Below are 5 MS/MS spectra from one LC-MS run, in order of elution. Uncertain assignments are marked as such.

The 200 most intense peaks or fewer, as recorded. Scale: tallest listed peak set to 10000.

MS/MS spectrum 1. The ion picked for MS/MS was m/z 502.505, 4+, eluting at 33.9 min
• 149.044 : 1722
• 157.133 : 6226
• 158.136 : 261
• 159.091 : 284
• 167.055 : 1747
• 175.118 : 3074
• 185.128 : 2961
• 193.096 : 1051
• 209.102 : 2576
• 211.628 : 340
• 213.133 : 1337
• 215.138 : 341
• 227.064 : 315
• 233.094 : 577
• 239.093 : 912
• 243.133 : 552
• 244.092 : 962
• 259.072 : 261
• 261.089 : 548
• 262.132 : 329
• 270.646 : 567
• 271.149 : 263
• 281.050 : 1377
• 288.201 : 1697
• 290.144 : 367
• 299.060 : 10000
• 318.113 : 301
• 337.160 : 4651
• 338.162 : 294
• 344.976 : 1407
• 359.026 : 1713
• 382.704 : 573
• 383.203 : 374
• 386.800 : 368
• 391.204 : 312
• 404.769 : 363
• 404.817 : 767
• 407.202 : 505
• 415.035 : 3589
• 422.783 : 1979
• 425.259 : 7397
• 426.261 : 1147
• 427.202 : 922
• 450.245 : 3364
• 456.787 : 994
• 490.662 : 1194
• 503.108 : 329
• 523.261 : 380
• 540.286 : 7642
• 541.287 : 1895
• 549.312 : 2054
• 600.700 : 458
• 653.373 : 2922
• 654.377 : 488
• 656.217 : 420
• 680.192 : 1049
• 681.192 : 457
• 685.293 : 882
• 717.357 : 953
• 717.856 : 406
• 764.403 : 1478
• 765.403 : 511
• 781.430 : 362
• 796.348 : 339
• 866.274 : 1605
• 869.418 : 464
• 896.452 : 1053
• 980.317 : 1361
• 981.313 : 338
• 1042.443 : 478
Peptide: IAIEM[Oxidation]HGTLEDQLN[Deamidated]HLR
Certainty: 99%
Cleavages seen: 10 of 16
Order not fixed by the main ion series: I1-A2, I3-M5, H6-T8, L9-E10
Interpreted peaks: 157.13 is a2, 158.14 is a2 isotope, 175.12 is y1, 185.13 is b2, 213.13 is y3++, 215.14 is int TL, 243.13 is int IE, 244.09 is int DQ, 262.13 is y4-NH3++, 270.65 is y4++, 271.15 is y4++ isotope, 288.20 is y2, 382.70 is y6-NH3++, 383.20 is y6-NH3++ isotope, 425.26 is y3, 426.26 is y3 isotope, 523.26 is y4-NH3, 540.29 is y4, 541.29 is y4 isotope, 653.37 is y5, 654.38 is y5 isotope, 717.36 is y12++, 717.86 is y12++ isotope, 764.40 is y6-NH3, 765.40 is y6-NH3 isotope, 781.43 is y6, 869.42 is b8, 896.45 is y7

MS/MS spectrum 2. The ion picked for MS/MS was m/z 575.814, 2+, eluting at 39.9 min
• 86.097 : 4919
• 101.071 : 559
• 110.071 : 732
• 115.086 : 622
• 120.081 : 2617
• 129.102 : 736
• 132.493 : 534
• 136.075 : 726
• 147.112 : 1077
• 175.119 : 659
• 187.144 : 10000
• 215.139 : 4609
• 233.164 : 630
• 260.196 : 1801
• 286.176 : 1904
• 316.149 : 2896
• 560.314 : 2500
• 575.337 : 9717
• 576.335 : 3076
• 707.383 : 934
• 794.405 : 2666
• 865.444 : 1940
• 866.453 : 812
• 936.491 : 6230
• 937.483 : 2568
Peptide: TIAASFGGLASR
Certainty: 99%
Cleavages seen: 6 of 11
Order not fixed by the main ion series: T1-I2, G7-S11
Interpreted peaks: 86.10 is immonium L/I, 120.08 is immonium F, 175.12 is y1, 187.14 is a2, 215.14 is b2, 286.18 is b3, 560.31 is y6, 707.38 is y7, 794.41 is y8, 865.44 is y9, 866.45 is y9 isotope, 936.49 is y10

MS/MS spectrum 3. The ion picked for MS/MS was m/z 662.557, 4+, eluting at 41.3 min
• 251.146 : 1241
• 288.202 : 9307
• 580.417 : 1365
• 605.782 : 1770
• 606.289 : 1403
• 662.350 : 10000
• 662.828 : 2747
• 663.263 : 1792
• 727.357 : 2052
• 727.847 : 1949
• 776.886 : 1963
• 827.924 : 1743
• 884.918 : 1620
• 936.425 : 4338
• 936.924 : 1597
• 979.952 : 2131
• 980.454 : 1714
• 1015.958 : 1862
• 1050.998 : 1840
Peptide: SGSNISAASCDTVEEHVRPSSEDLR via the M+1 peak
Certainty: 90%
Cleavages seen: 7 of 24
Order not fixed by the main ion series: S1-S6, D11-T12, E14-D23, L24-R25
Interpreted peaks: 288.20 is y2, 727.36 is y12++, 776.89 is y13++, 884.92 is y15++, 936.43 is y16++, 936.92 is y16++ isotope, 979.95 is y17++, 980.45 is y17++ isotope, 1051.00 is y19++

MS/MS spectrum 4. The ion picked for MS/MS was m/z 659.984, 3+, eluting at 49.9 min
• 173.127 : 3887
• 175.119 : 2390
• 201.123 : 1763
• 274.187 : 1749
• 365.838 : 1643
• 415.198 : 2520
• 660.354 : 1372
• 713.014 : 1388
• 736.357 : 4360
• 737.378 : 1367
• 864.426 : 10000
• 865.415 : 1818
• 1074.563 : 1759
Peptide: SLAENSGMNPIQTMTEVR
Certainty: 90%
Cleavages seen: 5 of 17
Order not fixed by the main ion series: S1-L2, A3-N9, P10-I11, Q12-E16
Interpreted peaks: 173.13 is a2, 175.12 is y1, 201.12 is b2, 274.19 is y2, 864.43 is y7, 1074.56 is y9

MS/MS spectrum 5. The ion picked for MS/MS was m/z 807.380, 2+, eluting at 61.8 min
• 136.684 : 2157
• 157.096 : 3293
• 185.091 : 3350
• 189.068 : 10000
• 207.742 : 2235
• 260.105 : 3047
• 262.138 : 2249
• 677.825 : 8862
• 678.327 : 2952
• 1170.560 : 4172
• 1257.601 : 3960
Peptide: MGAPSN[Deamidated]GLAEYLFDK
Certainty: 80%
Interpreted peaks: 157.10 is int PS-CO, 185.09 is int PS, 189.07 is b2, 260.11 is b3, 262.14 is y2, 677.83 is y12++, 678.33 is y12++ isotope, 1170.56 is y10, 1257.60 is y11

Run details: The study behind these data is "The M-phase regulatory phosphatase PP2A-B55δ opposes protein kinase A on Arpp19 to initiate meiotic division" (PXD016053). The sample was taken from Xenopus laevis. Peptides were generated by digestion with trypsin. The instrument in this experiment was Q Exactive Plus.